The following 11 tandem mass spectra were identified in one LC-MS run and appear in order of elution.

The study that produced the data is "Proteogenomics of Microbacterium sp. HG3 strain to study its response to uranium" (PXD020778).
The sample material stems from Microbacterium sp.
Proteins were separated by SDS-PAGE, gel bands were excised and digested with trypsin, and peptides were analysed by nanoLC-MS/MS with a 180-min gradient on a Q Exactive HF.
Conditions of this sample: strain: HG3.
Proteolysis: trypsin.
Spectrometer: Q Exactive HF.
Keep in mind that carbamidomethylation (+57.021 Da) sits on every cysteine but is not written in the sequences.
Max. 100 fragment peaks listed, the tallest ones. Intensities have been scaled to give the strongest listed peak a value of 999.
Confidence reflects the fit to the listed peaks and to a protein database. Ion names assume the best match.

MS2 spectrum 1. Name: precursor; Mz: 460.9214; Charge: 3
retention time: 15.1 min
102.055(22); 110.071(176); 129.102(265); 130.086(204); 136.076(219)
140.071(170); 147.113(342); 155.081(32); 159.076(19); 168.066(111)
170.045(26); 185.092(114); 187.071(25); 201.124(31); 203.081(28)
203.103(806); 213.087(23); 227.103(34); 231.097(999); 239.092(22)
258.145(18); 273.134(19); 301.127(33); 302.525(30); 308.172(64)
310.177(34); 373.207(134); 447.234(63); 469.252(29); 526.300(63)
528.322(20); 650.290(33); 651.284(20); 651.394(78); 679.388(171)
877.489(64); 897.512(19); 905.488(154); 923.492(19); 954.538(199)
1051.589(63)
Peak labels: 102.06 = Imm-E, 129.10 = y1-H2O, 130.09 = y1-NH3, 147.11 = y1, 155.08 = internal PG, 159.08 = internal GT, 203.10 = a2, 213.09 = b2-H2O, 227.10 = internal PE, 231.10 = b2, 258.15 = y2-H2O, 373.21 = y3, 469.25 = y9-NH3 2+, 526.30 = y10 2+, 897.51 = y8, 954.54 = y9, 1051.59 = y10
Putative IDs:
  TEVPGGTRPLPEK (confident)
PTMs: none
Theoretical neutral mass: 1379.7409 Da
Precursor mass error: +1.1 ppm
Neutral mass: 1379.742 Da

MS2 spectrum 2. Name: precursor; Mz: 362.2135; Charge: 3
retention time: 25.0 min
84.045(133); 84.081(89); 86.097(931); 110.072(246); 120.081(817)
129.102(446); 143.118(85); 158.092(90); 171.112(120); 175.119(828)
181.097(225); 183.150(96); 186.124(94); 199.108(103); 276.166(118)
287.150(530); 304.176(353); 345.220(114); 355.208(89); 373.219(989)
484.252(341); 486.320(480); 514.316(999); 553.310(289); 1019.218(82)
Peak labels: 86.10 = Imm-L/I, 120.08 = Imm-F, 158.09 = y1-NH3, 171.11 = internal PT-CO, 175.12 = y1, 181.10 = internal PT-H2O, 199.11 = internal PT, 276.17 = y2, 287.15 = b2-NH3, 304.18 = b2, 355.21 = y3-H2O, 373.22 = y3, 486.32 = a4, 514.32 = b4, 553.31 = y5-H2O
Putative IDs:
  FRPLPTPTR (confident)
PTMs: none
Theoretical neutral mass: 1083.6189 Da
Precursor mass error: -0.2 ppm
From protein: Cation-transporting P-type ATPase B (F6W70_17550, A0AAD3X007)
Neutral mass: 1083.619 Da

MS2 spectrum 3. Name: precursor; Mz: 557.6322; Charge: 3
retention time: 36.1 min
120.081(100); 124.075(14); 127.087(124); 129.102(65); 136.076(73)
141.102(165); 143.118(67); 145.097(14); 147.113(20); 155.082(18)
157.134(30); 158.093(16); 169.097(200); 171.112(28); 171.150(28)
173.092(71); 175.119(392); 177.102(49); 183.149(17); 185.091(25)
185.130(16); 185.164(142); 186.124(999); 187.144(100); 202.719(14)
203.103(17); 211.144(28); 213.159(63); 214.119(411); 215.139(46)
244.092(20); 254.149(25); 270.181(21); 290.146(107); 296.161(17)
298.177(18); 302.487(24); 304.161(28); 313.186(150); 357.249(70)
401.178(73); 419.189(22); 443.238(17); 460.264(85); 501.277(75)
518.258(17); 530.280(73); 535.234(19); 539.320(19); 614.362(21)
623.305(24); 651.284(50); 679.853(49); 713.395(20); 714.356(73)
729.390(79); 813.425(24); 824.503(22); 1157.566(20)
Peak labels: 145.10 = internal AT-CO, 155.08 = internal AT-H2O, 157.13 = internal LA-CO, 158.09 = y1-NH3, 173.09 = internal AT, 175.12 = y1, 185.13 = internal LA, 185.16 = internal VL-CO, 186.12 = a2, 213.16 = internal VL, 214.12 = b2, 244.09 = internal ADG, 296.16 = b3-NH3, 304.16 = y2, 313.19 = b3, 401.18 = internal DRE, 443.24 = y3-NH3, 460.26 = y3, 530.28 = y10 2+, 623.31 = y12 2+, 679.85 = y13 2+, 714.36 = y6-NH3, 729.39 = y14 2+, 813.43 = y7-NH3, 1157.57 = y11-NH3
Putative IDs:
  NVVLADGATVGVDRER (fairly confident)
PTMs: none
Theoretical neutral mass: 1669.8747 Da
Precursor mass error: +0.0 ppm
From protein: Glucose-1-phosphate adenylyltransferase (glgC, A0ACD4BAA2)
Neutral mass: 1669.875 Da

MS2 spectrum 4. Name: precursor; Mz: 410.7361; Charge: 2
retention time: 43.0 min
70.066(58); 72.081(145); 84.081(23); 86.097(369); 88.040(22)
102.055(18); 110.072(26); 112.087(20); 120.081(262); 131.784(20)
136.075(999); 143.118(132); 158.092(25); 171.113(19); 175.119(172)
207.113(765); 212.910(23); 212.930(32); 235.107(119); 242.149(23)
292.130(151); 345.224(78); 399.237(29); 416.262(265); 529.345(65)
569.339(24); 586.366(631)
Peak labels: 86.10 = Imm-L/I, 112.09 = Imm-R-NH3, 136.08 = Imm-Y, 143.12 = internal GL-CO, 158.09 = y1-NH3, 171.11 = internal GL, 175.12 = y1, 207.11 = a2, 235.11 = b2, 242.15 = internal GLA, 292.13 = b3, 345.22 = y3, 399.24 = y4-NH3, 416.26 = y4, 529.35 = y5, 569.34 = y6-NH3, 586.37 = y6
Putative IDs:
  AYGLAGLR (confident)
PTMs: none
Theoretical neutral mass: 819.4603 Da
Precursor mass error: -3.2 ppm
Neutral mass: 819.458 Da

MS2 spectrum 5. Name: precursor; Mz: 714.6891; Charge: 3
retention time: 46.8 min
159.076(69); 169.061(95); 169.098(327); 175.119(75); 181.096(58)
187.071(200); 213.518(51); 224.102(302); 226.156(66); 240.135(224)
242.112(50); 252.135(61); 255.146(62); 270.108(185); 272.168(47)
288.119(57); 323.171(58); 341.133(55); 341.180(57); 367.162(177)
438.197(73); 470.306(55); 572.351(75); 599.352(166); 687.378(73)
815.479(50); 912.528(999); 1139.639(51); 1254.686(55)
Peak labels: 159.08 = a2, 169.06 = b2-H2O, 169.10 = internal PA, 175.12 = y1, 187.07 = b2, 226.16 = internal PK, 240.14 = internal PAA, 270.11 = b3-H2O, 288.12 = b3, 341.18 = internal PKD, 367.16 = b4-H2O, 438.20 = b5-H2O, 572.35 = y5, 687.38 = y6, 815.48 = y7, 912.53 = y8, 1254.69 = y11
Putative IDs:
  EGTPAATMEDQVPKDVVQAR (fairly confident)
PTMs: none
Theoretical neutral mass: 2141.0423 Da
Precursor mass error: +1.5 ppm
Neutral mass: 2141.045 Da

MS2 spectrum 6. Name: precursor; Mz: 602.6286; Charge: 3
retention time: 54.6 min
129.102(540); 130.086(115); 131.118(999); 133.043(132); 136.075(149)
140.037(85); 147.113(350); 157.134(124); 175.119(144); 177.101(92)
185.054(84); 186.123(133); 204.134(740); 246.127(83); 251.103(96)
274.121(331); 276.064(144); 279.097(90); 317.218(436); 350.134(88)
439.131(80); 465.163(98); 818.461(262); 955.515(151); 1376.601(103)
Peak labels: 129.10 = y1-H2O, 130.09 = y1-NH3, 133.04 = Imm-C(cam), 136.08 = Imm-Y, 147.11 = y1, 186.12 = y2-H2O, 204.13 = y2, 246.13 = a2, 251.10 = internal DY-CO, 274.12 = b2, 276.06 = internal CD, 279.10 = internal DY, 317.22 = y3, 350.13 = internal DYA, 439.13 = internal CDY, 465.16 = internal DYAD, 818.46 = y8, 955.52 = y9
Putative IDs:
  LCDYADLHSSDVIIGK (fairly confident)
PTMs: only the fixed ones
Theoretical neutral mass: 1804.8666 Da
Precursor mass error: -1.4 ppm
Neutral mass: 1804.864 Da

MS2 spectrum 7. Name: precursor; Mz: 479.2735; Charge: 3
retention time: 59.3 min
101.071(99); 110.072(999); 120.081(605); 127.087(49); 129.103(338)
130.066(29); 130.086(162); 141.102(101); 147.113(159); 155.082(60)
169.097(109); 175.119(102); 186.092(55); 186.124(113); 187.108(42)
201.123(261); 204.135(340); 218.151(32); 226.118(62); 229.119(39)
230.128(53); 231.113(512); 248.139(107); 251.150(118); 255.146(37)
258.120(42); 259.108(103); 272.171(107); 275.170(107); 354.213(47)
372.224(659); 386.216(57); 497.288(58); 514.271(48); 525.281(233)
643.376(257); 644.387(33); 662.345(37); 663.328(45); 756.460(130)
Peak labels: 101.07 = a1, 110.07 = Imm-H, 120.08 = Imm-F, 127.09 = internal GP-CO, 129.10 = y1-H2O, 130.09 = y1-NH3, 141.10 = internal PA-CO, 147.11 = y1, 155.08 = internal GP, 169.10 = internal PA, 186.12 = y2-H2O, 187.11 = y2-NH3, 204.14 = y2, 226.12 = internal PAG, 248.14 = a2, 251.15 = internal LH, 258.12 = b2-H2O, 259.11 = b2-NH3, 275.17 = y3, 354.21 = y4-H2O, 372.22 = y4, 525.28 = b5-H2O, 643.38 = y7, 662.35 = b6-H2O, 663.33 = b6-NH3, 756.46 = y8
Putative IDs:
  QFGPLHLGTLPAGK (fairly confident)
PTMs: none
Theoretical neutral mass: 1434.7983 Da
Precursor mass error: +0.2 ppm
Neutral mass: 1434.799 Da

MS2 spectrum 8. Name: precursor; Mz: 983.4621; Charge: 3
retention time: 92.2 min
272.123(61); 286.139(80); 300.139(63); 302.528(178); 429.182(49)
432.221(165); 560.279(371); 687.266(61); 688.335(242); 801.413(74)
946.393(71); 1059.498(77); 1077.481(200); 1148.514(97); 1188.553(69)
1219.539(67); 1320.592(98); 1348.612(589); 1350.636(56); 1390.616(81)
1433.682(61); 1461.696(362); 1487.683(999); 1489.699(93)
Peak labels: 272.12 = internal AAE, 300.14 = internal PAM, 429.18 = internal PAME, 432.22 = y3, 560.28 = y5, 687.27 = internal PAMEEE, 688.34 = y6, 801.41 = y7, 946.39 = b8-H2O, 1059.50 = y9, 1077.48 = b9, 1148.51 = b10, 1188.55 = y10, 1219.54 = b11, 1348.61 = b12, 1390.62 = y12, 1433.68 = a13, 1461.70 = b13, 1487.68 = y13
Putative IDs:
  EFAREDESIAAEIPAMEEELQGAQER (fairly confident)
PTMs: none
Theoretical neutral mass: 2947.3505 Da
Precursor mass error: +4.7 ppm
Neutral mass: 2947.364 Da

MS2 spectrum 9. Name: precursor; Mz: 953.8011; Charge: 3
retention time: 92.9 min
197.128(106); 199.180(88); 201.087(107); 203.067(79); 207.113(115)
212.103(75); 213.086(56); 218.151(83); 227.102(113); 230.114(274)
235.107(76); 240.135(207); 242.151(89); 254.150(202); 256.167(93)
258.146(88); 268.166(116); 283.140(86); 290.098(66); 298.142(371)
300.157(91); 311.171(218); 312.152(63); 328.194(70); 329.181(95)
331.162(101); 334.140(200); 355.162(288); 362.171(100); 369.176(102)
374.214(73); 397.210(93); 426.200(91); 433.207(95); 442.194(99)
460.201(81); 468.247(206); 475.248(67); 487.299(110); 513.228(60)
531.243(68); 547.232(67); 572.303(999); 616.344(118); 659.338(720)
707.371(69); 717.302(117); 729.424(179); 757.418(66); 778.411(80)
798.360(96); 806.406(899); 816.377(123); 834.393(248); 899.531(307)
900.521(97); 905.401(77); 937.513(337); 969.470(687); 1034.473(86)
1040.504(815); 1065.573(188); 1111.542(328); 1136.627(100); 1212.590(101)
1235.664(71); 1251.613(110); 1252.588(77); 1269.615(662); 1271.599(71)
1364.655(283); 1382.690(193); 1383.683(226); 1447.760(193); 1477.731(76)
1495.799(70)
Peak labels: 201.09 = internal AE, 203.07 = internal SD, 207.11 = internal AY-CO, 212.10 = internal TQ-H2O, 218.15 = y2, 227.10 = internal PE, 230.11 = internal TQ, 235.11 = internal AY, 240.14 = b3-H2O, 242.15 = internal QI, 258.15 = b3, 290.10 = internal SDS, 300.16 = internal VAE, 329.18 = y3-NH3, 331.16 = internal TTQ, 355.16 = b4-H2O, 426.20 = internal PEQA, 442.19 = b5-H2O, 460.20 = b5, 475.25 = y4, 547.23 = b6, 572.30 = y5, 659.34 = y6, 717.30 = b8-H2O, 806.41 = y7, 816.38 = b9-H2O, 834.39 = b9, 969.47 = y8, 1034.47 = b11, 1040.50 = y9, 1111.54 = y10, 1212.59 = y11, 1251.61 = y12-H2O, 1252.59 = y12-NH3, 1269.62 = y12, 1382.69 = y13, 1383.68 = y13 iso1, 1477.73 = b15, 1495.80 = y14
Putative IDs:
  AVSDSSSTVAETTQIIGTAAYFSPEQAK (confident)
PTMs: none
Theoretical neutral mass: 2858.3822 Da
Precursor mass error: -0.2 ppm
Neutral mass: 2858.381 Da

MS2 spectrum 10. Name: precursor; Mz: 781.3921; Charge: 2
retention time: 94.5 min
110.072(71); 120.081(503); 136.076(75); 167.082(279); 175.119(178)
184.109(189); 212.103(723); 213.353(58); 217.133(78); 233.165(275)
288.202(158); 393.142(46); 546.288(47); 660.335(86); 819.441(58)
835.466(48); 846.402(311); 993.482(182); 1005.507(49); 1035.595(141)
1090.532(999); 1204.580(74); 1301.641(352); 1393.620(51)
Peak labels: 120.08 = Imm-F, 175.12 = y1, 184.11 = internal PN-CO, 212.10 = internal PN, 233.17 = a2, 288.20 = y2, 546.29 = y4, 660.34 = y5, 846.40 = y6, 993.48 = y7, 1090.53 = y8, 1204.58 = y9, 1301.64 = y10
Putative IDs:
  FLPNPFWNEELR (confident)
PTMs: none
Theoretical neutral mass: 1560.7725 Da
Precursor mass error: -1.8 ppm
Neutral mass: 1560.770 Da

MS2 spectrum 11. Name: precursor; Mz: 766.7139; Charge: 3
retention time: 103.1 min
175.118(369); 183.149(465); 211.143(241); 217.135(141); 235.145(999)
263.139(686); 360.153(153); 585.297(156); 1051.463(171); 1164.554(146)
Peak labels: 175.12 = y1, 183.15 = internal LP-CO, 211.14 = internal LP, 235.15 = a2, 263.14 = b2, 360.15 = internal PFD, 585.30 = y4, 1051.46 = y8, 1164.55 = y9
Putative IDs:
  VYLPFDANTLLSTYDHCLR (fairly confident)
PTMs: only the fixed ones
Theoretical neutral mass: 2297.1151 Da
Precursor mass error: +2.1 ppm
Neutral mass: 2297.120 Da